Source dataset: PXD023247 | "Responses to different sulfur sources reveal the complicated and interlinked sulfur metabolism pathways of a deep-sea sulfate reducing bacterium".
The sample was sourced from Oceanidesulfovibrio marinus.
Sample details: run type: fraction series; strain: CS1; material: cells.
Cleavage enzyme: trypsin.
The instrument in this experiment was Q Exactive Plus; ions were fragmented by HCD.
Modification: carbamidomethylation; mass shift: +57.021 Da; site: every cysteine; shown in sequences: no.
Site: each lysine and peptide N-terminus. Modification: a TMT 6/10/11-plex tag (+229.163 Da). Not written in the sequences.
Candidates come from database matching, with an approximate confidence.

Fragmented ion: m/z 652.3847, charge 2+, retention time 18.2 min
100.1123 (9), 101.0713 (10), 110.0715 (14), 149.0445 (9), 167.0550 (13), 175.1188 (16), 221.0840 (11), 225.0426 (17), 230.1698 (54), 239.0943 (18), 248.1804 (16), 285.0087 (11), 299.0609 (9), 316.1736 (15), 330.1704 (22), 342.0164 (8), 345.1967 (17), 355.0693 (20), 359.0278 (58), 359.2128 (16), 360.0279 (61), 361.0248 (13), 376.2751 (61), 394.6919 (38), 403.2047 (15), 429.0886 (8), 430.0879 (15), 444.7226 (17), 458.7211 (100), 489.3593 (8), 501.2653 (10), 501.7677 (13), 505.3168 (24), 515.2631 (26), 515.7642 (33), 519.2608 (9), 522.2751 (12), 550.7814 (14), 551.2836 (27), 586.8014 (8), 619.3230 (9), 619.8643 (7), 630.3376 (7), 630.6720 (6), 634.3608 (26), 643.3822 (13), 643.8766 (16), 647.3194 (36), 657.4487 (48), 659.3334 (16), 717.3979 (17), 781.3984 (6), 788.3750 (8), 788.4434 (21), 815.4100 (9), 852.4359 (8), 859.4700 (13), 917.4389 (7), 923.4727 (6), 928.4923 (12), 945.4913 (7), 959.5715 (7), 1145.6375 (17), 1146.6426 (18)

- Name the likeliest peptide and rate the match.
  DSSQPAIK
Probability: 98%

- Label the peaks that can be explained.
  376.2751 [y1]; 230.1698 [cleaved tag]; 657.4487 [y4]; 647.3194 [b4]; 345.1967 [b1]; 643.8766 [precursor-NH3(2+)]; 643.3822 [precursor-H2O(2+)]; 928.4923 [b7]; 101.0713 [immonium Q]; 519.2608 [b3]; 619.3230 [a4]; 815.4100 [b6]; 489.3593 [y2]; 959.5715 [y7]

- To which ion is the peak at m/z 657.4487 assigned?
  The ion observed at m/z 657.4487 is y4. It represents the last 4 residues (PAIK), charge 1+.